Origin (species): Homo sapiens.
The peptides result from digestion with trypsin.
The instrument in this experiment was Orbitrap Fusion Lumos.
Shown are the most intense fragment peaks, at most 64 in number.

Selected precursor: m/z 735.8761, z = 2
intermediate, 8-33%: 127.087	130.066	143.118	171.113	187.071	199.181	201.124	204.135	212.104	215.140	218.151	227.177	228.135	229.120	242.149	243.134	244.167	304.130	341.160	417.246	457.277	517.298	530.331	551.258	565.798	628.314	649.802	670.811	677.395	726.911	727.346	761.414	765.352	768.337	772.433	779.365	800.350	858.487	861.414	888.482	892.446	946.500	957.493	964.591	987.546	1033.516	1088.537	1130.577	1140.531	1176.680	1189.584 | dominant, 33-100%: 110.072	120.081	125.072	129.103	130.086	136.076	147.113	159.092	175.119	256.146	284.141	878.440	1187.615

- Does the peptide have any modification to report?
  No, none.

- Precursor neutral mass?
  It comes to 1469.738 Da, via (m/z − 1.00728) × 2.

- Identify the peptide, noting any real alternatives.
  {"PWGPSGQLMGEIAK": "99%"}

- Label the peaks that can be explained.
  147.113 y1, 218.151 y2, 517.298 y5, 761.414 y7, 946.500 y9, 1033.516 y10, 1130.577 y11, 565.798 y11²⁺, 1187.615 y12, 284.141 b2, 341.160 b3, 1140.531 b11, 129.103 y1-H2O, 130.086 y1-NH3, 201.124 y2-NH3, 256.146 a2, 727.346 precursor-NH3²⁺, 159.092 immonium W

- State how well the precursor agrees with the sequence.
  The deviation from the calculated m/z of 735.8741 is +2.7 ppm.

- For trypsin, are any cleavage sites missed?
  No missed cleavages.